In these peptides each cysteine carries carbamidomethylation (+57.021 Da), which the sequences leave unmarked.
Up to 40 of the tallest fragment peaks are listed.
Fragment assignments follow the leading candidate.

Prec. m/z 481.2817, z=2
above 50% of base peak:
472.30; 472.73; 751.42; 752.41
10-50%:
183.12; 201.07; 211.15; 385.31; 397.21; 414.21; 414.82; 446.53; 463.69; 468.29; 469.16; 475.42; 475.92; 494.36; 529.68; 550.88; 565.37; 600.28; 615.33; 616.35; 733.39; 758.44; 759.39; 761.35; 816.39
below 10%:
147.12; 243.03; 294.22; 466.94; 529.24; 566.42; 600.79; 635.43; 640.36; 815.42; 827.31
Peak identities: 147.12 (y1) | 494.36 (y4) | 751.42 (y6) | 211.15 (b2) | 468.29 (b4) | 815.42 (b7) | 183.12 (a2) | 397.21 (b3 or y3) | 565.37 (y5 or b5) | 472.73 (p-H2O^2) | 469.16 (b4 M+1) | 752.41 (y6 M+1)
Candidates, best first:
1) PLWAPLHK	very likely
Modifications: none; Molecular formula: C48H72N12O9; Calculated mass: 960.5545 Da; Error: -5.9 ppm; Bond coverage: 3 of 7; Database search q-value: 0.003; Source protein: LOV domain-containing protein (AB1Y20_009768, A0AB34K2J2); Taxon: Prymnesium parvum; Observed mass: 960.549 Da; Specificity: one end was not made by the enzyme; Order not fixed by the main ion series: P1-L2, W3-A4, P5-H7

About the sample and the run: The analysed material came from Prymnesium parvum. Sample conditions: strain: 12B1; material: lyophilized cell pellet; extract: tryptic peptides (urea/SDS lysate). Protease used: trypsin. MS instrument: Orbitrap Fusion | fragmentation: CID. Fragment m/z values are accurate only to about 0.5.